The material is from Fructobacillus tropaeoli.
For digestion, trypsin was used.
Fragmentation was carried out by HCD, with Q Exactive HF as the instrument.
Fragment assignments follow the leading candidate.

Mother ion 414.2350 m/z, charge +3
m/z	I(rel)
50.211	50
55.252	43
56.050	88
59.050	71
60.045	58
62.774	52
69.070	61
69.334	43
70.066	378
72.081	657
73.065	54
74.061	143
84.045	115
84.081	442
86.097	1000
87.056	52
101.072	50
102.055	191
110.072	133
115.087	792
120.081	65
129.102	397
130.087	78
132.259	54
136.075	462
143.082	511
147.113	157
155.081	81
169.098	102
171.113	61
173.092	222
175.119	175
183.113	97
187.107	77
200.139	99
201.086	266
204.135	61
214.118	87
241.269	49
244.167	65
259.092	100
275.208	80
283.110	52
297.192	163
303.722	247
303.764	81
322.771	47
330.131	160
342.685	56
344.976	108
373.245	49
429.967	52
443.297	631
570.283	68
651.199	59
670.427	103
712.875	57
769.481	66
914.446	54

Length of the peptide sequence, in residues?
Peptide length = 12 residues.

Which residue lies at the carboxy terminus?
That is lysine (K).

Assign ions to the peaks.
y1 at 147.113, y1 2+ at 74.061, y2 at 275.208, y4 at 443.297, y6 at 670.427, y7 at 769.481, b2 at 143.082, b3 at 214.118, y1-H2O at 129.102, y1-NH3 at 130.087, a2 at 115.087, internal-PA at 169.098, internal-AE-CO at 173.092, internal-AK at 200.139, internal-AE at 201.086, internal-EE at 259.092, internal-PAK at 297.192, internal-AEE at 330.131, imm P at 70.066, imm V at 72.081, imm E-H2O at 84.045, imm K-NH3 at 84.081, imm L/I at 86.097, imm N at 87.056, imm E at 102.055

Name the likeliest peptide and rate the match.
AAAEEVNIPAKK (99%)

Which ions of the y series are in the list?
y1, y2, y4, y6 and y7.

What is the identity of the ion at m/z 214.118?
m/z 214.118: b3, the first 3 residues (AAA), charge 1+.

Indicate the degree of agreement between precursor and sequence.
Theoretical m/z = 414.2347, thus error = +0.7 ppm.

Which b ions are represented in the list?
b2 and b3.